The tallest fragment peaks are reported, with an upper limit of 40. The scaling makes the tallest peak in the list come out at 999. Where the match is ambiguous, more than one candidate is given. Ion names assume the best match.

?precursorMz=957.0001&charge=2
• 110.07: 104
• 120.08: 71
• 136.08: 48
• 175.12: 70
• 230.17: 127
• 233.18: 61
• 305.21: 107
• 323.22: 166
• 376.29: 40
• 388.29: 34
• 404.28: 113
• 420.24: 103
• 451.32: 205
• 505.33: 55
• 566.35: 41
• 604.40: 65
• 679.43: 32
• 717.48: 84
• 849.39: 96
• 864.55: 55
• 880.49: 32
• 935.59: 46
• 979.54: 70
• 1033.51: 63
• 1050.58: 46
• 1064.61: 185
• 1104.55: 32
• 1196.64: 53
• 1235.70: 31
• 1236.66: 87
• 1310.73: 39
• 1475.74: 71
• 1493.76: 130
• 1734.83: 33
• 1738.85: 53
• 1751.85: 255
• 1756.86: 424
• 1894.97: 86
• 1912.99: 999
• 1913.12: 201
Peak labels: 1912.99: precursor+, 1064.61: y10+, 1493.76: y14+, 305.21: intact tag, 420.24: b1+, 849.39: b5+, 1236.66: y12+, 1475.74: y14-H2O+, 175.12: y1+, 1033.51: b7+, 136.08: Imm-Y, 880.49: y8+, 1104.55: b8+
Top hit: (tmtpro)-DQEGDLAAALSLYSR
Estimated confidence: high, 90%
Modifications: a TMTpro tag on the N-terminus
Elemental formula: C76[13C]7H134N20[15N]2O29
Share of listed intensity explained: 44%
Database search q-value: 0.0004
Source protein: Serine/threonine-protein kinase ULK3 (ULK3, A0A9F5N3M6)
Location: 206-220
Organism: Python bivittatus
Precursor neutral mass: 1911.986 Da
Stretches of unproven order: Q2-E3, G4-D5, L6-A7, A9-S14

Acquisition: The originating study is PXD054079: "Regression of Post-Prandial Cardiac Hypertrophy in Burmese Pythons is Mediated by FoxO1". The sample originates from Python bivittatus. Conditions of this sample: material: heart ventricle tissue; mixed: pooled feeding timepoints (TMT multiplex). Digestion of the proteins employed trypsin. The instrument was Q Exactive HF-X. The peak lists were processed by MaxQuant, which moves fragments of known charge to their 1+ m/z.